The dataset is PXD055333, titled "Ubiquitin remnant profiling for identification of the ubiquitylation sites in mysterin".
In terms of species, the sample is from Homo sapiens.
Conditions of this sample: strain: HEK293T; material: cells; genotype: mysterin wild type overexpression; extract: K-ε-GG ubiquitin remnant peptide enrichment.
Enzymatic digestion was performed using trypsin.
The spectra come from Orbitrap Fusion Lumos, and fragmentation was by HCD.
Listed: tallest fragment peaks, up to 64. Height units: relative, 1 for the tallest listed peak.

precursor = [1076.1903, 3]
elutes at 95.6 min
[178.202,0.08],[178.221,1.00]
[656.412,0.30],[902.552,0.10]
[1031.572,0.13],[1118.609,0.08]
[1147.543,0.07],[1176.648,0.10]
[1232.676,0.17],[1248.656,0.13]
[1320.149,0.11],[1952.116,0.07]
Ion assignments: 656.412 is y6, 902.552 is y8, 1031.572 is y9, 1118.609 is y10, 1232.676 is y12
Likeliest peptide: DSIGDEDPFTAK(gg)LSFEQGGSEFVPVVVSR
Estimated probability: 60%
Observed mass: 3225.549 Da